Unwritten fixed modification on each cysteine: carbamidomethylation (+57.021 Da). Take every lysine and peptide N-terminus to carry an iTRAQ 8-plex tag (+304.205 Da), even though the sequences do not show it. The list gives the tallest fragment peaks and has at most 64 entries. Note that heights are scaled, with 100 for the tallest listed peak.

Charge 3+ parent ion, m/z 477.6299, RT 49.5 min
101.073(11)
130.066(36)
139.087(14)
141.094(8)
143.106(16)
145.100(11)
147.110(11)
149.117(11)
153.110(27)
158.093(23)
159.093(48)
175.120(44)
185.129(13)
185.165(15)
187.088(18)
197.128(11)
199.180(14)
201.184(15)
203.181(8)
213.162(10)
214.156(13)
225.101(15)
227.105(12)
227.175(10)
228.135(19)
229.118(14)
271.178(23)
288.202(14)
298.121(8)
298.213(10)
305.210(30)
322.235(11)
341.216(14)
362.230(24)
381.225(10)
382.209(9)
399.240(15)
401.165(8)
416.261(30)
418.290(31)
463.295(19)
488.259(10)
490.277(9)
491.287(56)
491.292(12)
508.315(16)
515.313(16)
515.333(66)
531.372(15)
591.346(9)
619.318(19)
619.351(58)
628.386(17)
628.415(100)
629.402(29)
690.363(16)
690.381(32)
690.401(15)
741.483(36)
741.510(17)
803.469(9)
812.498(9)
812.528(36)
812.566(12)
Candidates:
1) WQALLVQIR (confident, 99%)
PTMs: only the fixed ones
Chemical formula: C60[13C]7H111N18[15N]O15
Calculated monoisotopic mass: 1429.8712 Da
Precursor error: -2.3 ppm
Share of listed intensity explained: 52%
Bonds covered: 8 of 8
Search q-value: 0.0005
Protein match: AAA+ ATPase domain-containing protein (DYNC1H1, A0ABI7XU61)
Residues: 1079-1087
Identified fragments: 158.093 (y1-NH3), 159.093 (imm(W)), 175.120 (y1), 185.129 (int. AL), 185.165 (int. LV-CO), 199.180 (int. LL-CO), 213.162 (int. LV), 227.175 (int. LL), 228.135 (int. VQ), 271.178 (y2-NH3), 288.202 (y2), 298.213 (int. ALL), 305.210 (intact tag), 341.216 (int. LVQ), 399.240 (y3-NH3), 416.261 (y3), 463.295 (a1), 491.292 (b1), 515.333 (y4), 591.346 (a2), 619.351 (b2), 628.415 (y5), 690.381 (b3), 741.510 (y6), 803.469 (b4), 812.528 (y7)

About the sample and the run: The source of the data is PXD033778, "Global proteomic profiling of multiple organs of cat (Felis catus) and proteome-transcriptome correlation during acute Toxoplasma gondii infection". Sample: Felis catus. Conditions of this sample: time: 7 days post-infection. The digestion used trypsin. Spectrometer: TripleTOF 5600.